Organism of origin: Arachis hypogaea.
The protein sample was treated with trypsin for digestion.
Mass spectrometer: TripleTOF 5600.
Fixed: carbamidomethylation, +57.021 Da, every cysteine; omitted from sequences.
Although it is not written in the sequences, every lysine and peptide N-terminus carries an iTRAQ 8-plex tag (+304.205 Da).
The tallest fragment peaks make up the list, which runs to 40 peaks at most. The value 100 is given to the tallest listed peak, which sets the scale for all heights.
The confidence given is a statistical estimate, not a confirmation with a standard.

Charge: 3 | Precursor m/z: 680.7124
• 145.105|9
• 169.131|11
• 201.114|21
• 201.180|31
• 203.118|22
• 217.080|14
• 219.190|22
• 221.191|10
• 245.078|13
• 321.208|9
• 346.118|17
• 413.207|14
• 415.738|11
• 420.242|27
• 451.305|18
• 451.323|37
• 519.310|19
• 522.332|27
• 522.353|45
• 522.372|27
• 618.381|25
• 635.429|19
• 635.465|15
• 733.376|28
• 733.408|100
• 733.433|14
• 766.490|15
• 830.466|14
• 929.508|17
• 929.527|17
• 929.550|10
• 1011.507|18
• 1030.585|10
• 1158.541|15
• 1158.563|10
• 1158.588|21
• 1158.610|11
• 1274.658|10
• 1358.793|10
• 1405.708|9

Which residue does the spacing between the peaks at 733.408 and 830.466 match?
Peak-to-peak difference 97.058; matches proline (P), residue mass 97.053.

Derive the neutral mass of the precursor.
2039.115 Da, which is the difference m/z − 1.00728 multiplied by 3.

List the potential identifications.
DVVDPVTDEMLAK (0.99)

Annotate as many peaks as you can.
245.078,internal DE
413.207,internal DPVT
420.242,b1
451.323,y1
519.310,b2
522.353,y2
618.381,b3
635.429,y3
733.408,b4
766.490,y4
830.466,b5
929.527,b6
1030.585,b7
1274.658,b9
1405.708,b10